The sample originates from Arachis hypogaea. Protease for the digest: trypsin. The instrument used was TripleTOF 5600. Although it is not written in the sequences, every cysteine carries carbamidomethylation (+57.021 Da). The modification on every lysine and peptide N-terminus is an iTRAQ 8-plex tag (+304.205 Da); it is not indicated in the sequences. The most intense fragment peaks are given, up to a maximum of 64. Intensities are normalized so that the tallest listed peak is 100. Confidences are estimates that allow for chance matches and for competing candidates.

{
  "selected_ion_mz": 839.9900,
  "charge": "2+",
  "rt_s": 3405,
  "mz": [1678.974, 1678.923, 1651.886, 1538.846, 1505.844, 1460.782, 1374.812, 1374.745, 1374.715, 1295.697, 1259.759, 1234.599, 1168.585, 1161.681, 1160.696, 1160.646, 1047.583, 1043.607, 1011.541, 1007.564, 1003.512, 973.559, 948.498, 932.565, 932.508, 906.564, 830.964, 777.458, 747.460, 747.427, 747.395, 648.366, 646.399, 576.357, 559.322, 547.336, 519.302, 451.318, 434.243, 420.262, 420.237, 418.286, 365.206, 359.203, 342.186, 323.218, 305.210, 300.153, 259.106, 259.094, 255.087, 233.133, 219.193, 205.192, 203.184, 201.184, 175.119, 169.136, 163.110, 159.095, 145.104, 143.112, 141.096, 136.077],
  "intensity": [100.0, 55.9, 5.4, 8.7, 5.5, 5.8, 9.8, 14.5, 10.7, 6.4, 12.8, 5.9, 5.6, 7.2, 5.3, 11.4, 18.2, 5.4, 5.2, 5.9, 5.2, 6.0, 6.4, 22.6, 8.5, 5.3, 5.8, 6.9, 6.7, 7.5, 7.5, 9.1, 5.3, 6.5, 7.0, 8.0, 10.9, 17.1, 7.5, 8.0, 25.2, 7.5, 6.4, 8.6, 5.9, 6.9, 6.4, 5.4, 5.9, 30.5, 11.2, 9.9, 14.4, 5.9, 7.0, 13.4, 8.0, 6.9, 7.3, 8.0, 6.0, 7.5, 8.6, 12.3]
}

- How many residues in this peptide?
  A total of 12 residues.

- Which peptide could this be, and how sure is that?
  1) DVIDFLISLPSR, 99%

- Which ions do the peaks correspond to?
  175.119: y(1); 359.203: y(3); 559.322: y(5); 932.565: y(8); 1047.583: y(9); 1160.646: y(10); 1259.759: y(11); 420.237: b(1); 519.302: b(2); 747.427: b(4); 1007.564: b(6); 1678.974: precursor; 305.210: whole tag

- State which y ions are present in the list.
  y1, y3, y5, y8, y9, y10 and y11.

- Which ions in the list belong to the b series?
  b1, b2, b4 and b6.

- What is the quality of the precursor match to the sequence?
  Calc. m/z 839.9877, error +2.8 ppm.

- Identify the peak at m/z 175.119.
  The peak at m/z 175.119 is the ion y(1), which here means the last residue (R), charge 1+.